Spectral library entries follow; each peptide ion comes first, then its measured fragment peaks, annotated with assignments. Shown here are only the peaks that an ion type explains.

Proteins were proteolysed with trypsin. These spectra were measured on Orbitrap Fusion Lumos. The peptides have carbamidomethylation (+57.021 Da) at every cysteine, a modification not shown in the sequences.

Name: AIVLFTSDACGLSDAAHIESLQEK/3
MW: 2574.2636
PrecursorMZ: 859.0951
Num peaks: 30
120.0805 23 F immonium
129.1018 8 y1-H2O
147.1120 12 y1
157.1332 76 a2
185.1280 93 b2
185.1650 17 int(IV-CO)
213.1591 26 int(IV)
249.1231 8 int(FT)
258.1438 15 y2-H2O
274.1034 7 int(SDA)
276.1547 11 y2
284.1960 100 b3
387.1859 13 y3-NH3
397.2785 14 b4
604.3309 14 y5
733.3745 23 y6
749.3828 9 y14^2+
846.4559 20 y7
864.9237 14 y16^2+
865.4061 10 b17^2+
983.5188 34 y8
1016.4678 12 y19^2+
1081.4734 7 y20-NH3^2+
1125.5793 13 y10
1240.6034 9 y11
1327.6432 48 y12
1497.7500 16 y14
1657.7753 17 y15
1930.8927 17 y18
2179.0100 32 y20
Confidence in the match: 99%

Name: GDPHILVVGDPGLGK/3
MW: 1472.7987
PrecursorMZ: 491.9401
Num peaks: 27
110.0712 6 H immonium
129.1020 6 y1-H2O
145.0601 4 a2
147.1127 6 y1
155.0810 5 int(PG)
173.0560 4 b2
204.1339 10 y2
207.1238 3 int(PH-CO)
235.1184 23 int(PH)
236.1492 12 y5^2+
268.1649 5 int(PGL)
272.1248 3 int(VGD)
317.2179 5 y3
325.1860 4 int(PGLG)
348.2021 12 int(PHI)
374.2390 8 y4
407.1666 8 b4
461.2847 16 int(PHIL)
471.2916 100 y5
520.2501 15 b5
560.3556 15 int(PHILV)
605.3393 8 a6
633.3344 29 b6
643.3399 33 y7
704.4110 10 a7
732.4031 30 b7
742.4085 16 y8
Confidence in the match: 99%

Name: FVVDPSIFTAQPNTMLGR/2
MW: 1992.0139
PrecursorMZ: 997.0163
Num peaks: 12
120.0807 30 F immonium
175.1189 20 y1
219.1487 77 a2
247.1436 56 b2
788.4044 100 y7
899.4348 16 y8-NH3
916.4687 28 y8
987.5085 37 y9
1088.5483 43 y10
1235.6177 100 y11
1348.6886 21 y12
1532.7852 52 y14
Confidence in the match: 99%

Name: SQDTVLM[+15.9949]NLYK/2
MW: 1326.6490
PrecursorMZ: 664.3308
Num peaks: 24
129.1022 14 y1-H2O
136.0758 14 Y immonium
147.1126 23 y1
199.0707 17 b2-NH3
216.0974 100 b2
310.1733 38 y2
314.0971 17 b3-NH3
331.1236 37 b3
375.1692 26 int(LM[+15.9949]N)
414.1626 22 b4-H2O
423.2595 16 y3
432.1716 17 b4
488.2528 12 int(LM[+15.9949]NL)
537.3033 28 y4
620.3365 21 y5-CH4SO
684.3380 36 y5
733.4251 57 y6-CH4SO
797.4183 88 y6
832.4948 19 y7-CH4SO
896.4868 41 y7
933.5372 30 y8-CH4SO
997.5386 40 y8
1048.5658 78 y9-CH4SO
1112.5598 94 y9
Confidence in the match: 99%

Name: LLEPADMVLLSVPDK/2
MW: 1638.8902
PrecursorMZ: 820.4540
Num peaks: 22
147.1126 7 y1
169.0963 7 int(PA)
199.1800 100 a2
213.0875 7 int(PD)
227.1756 55 b2
262.1416 9 y2
284.1231 23 int(PAD)
344.1974 7 int(MVL)
356.2151 7 b3
359.1911 73 y3
415.1624 14 int(PADM)
458.2611 9 y4
514.2355 21 int(PADMV)
545.2933 18 y5
658.3794 18 y6
771.4589 28 y7
851.4313 9 b8-H2O
870.5328 14 y8
1001.5607 12 y9
1116.5839 16 y10
1187.6400 11 y11
1284.6833 32 y12
Confidence in the match: 99%